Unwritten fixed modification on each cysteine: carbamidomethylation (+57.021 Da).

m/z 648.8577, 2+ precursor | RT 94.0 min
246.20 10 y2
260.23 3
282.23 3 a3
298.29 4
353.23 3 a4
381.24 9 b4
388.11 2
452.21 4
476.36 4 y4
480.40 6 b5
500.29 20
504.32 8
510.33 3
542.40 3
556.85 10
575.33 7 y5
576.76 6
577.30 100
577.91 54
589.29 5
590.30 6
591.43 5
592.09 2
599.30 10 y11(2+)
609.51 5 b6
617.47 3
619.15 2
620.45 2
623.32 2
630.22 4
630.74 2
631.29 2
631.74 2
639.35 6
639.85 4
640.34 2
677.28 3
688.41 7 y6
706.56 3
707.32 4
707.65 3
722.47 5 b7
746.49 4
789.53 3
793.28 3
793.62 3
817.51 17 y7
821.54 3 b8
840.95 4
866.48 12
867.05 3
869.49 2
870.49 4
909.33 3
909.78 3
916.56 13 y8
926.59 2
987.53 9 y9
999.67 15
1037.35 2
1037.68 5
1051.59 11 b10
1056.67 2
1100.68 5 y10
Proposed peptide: VPLAVEIVDDAR
How sure: 99%
Molecular formula: C57H97N15O19; Precursor mass error: -5.9 ppm; Share of listed intensity explained: 26%; Cleavages seen: 9 of 11; Protein: PH domain-containing protein (AB1Y20_012055, A0AB34IN20); Location: 734-745; Observed mass: 1295.701 Da; Residues the ladder does not order: A11-R12

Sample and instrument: Organism: Prymnesium parvum. Sample details: strain: 12B1; material: lyophilized cell pellet; extract: tryptic peptides (urea/SDS lysate). Digestion enzyme: trypsin. MS instrument: Orbitrap Fusion | fragmentation: CID. Fragment masses are of low resolution, good to about 0.5 m/z.